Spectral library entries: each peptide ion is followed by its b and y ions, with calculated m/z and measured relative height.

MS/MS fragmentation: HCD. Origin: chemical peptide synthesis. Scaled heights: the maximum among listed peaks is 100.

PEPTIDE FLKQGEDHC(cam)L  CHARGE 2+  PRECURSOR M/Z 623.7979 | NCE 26
261.160 -- 20.0 b2+, 292.133 -- 27.0 y2+, 389.255 -- 11.0 b3+, 429.191 -- 20.0 y3+, 493.722 -- 100.0 y8++, 517.313 -- 22.0 b4+, 550.264 -- 35.0 y9++, 558.251 -- 47.0 b9++
730.282 -- 51.0 y6+, 818.404 -- 10.0 b7+, 858.341 -- 48.0 y7+, 955.463 -- 28.0 b8+, 986.436 -- 74.0 y8+

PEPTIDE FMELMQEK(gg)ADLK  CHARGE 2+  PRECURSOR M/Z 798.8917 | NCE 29
147.113 -- 21.0 y1+, 260.197 -- 32.0 y2+, 279.116 -- 58.0 b2+, 375.224 -- 13.0 y3+, 408.159 -- 75.0 b3+, 446.261 -- 24.0 y4+, 521.243 -- 31.0 b4+, 652.283 -- 10.0 b5+
659.837 -- 13.0 y10++, 669.297 -- 9.0 b10++, 688.399 -- 23.0 y5+, 725.357 -- 11.0 y11++, 817.441 -- 35.0 y6+, 945.500 -- 57.0 y7+, 1076.541 -- 100.0 y8+, 1189.625 -- 48.0 y9+
1318.667 -- 47.0 y10+

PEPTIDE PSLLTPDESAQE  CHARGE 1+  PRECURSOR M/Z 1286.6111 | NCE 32
185.092 -- 17.0 b2+, 276.119 -- 11.0 y2+, 298.176 -- 47.0 b3+, 347.156 -- 4.0 y3+, 411.260 -- 25.0 b4+, 434.188 -- 3.0 y4+, 512.308 -- 24.0 b5+, 563.231 -- 3.0 y5+
609.361 -- 2.0 b6+, 724.388 -- 7.0 b7+, 775.310 -- 100.0 y7+, 853.430 -- 6.0 b8+, 876.358 -- 21.0 y8+, 940.462 -- 4.0 b9+, 989.442 -- 2.0 y9+, 1011.499 -- 2.0 b10+
1139.558 -- 2.0 b11+

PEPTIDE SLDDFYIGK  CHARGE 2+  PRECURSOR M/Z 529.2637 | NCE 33
147.113 -- 15.0 y1+, 201.123 -- 35.0 b2+, 204.134 -- 44.0 y2+, 316.150 -- 6.0 b3+, 317.218 -- 44.0 y3+, 431.177 -- 3.0 b4+, 480.282 -- 21.0 y4+, 578.246 -- 1.0 b5+
627.350 -- 20.0 y5+, 742.377 -- 24.0 y6+, 857.404 -- 100.0 y7+, 970.488 -- 3.0 y8+

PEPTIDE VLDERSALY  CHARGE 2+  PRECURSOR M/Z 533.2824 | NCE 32
182.081 -- 32.0 y1+, 213.160 -- 13.0 b2+, 295.165 -- 6.0 y2+, 328.187 -- 2.0 b3+, 386.203 -- 1.0 b7++, 609.336 -- 5.0 y5+, 613.330 -- 2.0 b5+, 700.362 -- 3.0 b6+
738.378 -- 27.0 y6+, 771.400 -- 32.0 b7+, 853.405 -- 100.0 y7+, 884.484 -- 27.0 b8+, 966.489 -- 28.0 y8+